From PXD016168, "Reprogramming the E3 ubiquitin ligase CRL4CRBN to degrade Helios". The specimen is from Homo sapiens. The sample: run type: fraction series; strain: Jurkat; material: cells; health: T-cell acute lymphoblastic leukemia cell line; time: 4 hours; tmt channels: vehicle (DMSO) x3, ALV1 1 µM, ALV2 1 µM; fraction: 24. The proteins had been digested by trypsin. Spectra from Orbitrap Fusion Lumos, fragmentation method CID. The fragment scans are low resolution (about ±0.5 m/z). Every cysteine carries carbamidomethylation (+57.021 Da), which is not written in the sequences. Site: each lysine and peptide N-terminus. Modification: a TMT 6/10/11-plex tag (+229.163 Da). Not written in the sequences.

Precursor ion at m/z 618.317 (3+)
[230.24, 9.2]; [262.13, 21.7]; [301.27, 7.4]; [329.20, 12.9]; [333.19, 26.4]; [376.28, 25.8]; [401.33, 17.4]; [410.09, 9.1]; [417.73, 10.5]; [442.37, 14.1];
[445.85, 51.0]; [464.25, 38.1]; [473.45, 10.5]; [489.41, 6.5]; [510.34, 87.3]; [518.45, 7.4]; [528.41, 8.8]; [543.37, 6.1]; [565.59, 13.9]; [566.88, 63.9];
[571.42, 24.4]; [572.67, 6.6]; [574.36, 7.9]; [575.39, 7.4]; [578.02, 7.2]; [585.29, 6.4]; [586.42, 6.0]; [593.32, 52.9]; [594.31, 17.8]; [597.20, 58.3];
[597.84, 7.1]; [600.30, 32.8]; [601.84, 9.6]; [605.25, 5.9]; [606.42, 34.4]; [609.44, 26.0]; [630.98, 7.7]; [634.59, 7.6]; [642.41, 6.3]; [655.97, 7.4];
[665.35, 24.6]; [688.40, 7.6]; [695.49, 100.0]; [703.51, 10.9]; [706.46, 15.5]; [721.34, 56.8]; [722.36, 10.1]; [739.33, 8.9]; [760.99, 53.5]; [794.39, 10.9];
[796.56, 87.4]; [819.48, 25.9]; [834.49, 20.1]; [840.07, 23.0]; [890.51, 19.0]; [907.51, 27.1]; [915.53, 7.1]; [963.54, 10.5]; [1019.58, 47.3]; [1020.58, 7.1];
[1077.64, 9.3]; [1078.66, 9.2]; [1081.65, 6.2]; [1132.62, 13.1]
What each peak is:
262.13  y2
333.19  y3
464.25  y4
593.32  y5
721.34  y6
834.49  y7
417.73  y7^2
963.54  y8
574.36  y10^2
739.33  y13^2
605.25  b3
706.46  b4
819.48  b5
890.51  b6
445.85  b6^2
1019.58  b7
510.34  b7^2
1132.62  b8
566.88  b8^2
630.98  b9^2
695.49  b10^2
760.99  b11^2
796.56  b12^2
840.07  b13^2
473.45  y8-H2O^2
688.40  b4-H2O
594.31  y5 iso1
722.36  y6 iso1
1020.58  b7 iso1
Rank 1: M[Oxidation]DLTLAELQEMASR
Conf.: very high, 99%
Modified residues: oxidation on M1
Molecular formula: C74[13C]4H134N19[15N]O27S2
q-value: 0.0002
Source protein: Apoptosis-stimulating of p53 protein 2 (TP53BP2, Q13625)
Location: 124-137
Taxon: Homo sapiens
Measured neutral mass: 1851.929 Da
Order not shown by the fragments: D2-L3